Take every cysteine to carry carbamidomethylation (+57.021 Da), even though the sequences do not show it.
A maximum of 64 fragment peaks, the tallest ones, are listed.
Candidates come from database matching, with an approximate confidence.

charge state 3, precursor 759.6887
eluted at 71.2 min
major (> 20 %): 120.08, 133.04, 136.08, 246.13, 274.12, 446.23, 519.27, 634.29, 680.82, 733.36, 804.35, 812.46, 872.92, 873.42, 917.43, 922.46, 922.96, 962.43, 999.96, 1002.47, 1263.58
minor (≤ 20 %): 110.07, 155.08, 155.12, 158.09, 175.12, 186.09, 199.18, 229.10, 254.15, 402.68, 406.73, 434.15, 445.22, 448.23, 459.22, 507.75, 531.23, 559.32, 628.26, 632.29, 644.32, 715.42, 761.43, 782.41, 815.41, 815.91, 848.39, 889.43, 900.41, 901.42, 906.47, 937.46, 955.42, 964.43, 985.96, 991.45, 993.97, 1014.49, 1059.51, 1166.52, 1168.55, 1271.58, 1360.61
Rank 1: CLCVDRLPPGFNDVDALCR
Confidence: 99%
Modified residues: only the fixed ones; Calculated monoisotopic mass: 2276.0500 Da; Precursor mass error: -2.5 ppm; Share of listed intensity explained: 72%; Cleavages seen: 16 of 18; Species: Homo sapiens; Neutral mass: 2276.044 Da
Annotation:
ion	m/z
Imm-F	120.08
a1	133.04
internal-PG	155.08
y1-NH3	158.09
y1	175.12
a2	246.13
b2	274.12
b6^2	402.68
b3	434.15
y3	448.23
b7^2	459.22
b8^2	507.75
y4	519.27
y11^2	632.29
y5	634.29
y12^2	680.82
y6	733.36
b6	804.35
y14^2	815.41
y14^2 isotope	815.91
y7	848.39
y15^2	872.92
y15^2 isotope	873.42
a7	889.43
b7-NH3	900.41
b7	917.43
y16^2	922.46
y16^2 isotope	922.96
y8	962.43
y17-NH3^2	993.97
y17^2	1002.47
b8	1014.49
y10	1166.52
b10	1168.55
y11	1263.58
y12	1360.61

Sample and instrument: Sample from Homo sapiens. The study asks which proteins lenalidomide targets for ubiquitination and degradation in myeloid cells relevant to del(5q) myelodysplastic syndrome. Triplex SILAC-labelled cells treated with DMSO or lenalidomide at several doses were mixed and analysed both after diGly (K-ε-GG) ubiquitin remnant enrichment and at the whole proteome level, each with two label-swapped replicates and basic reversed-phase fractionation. Sample conditions: extract: whole proteome; method: triplex SILAC (light/medium/heavy), basic reversed-phase fractionation, Q Exactive; silac mix: light lenalidomide 1 uM, medium lenalidomide 10 uM, heavy DMSO; fraction: 11. Digestion enzyme: trypsin. The spectra were recorded with HCD fragmentation.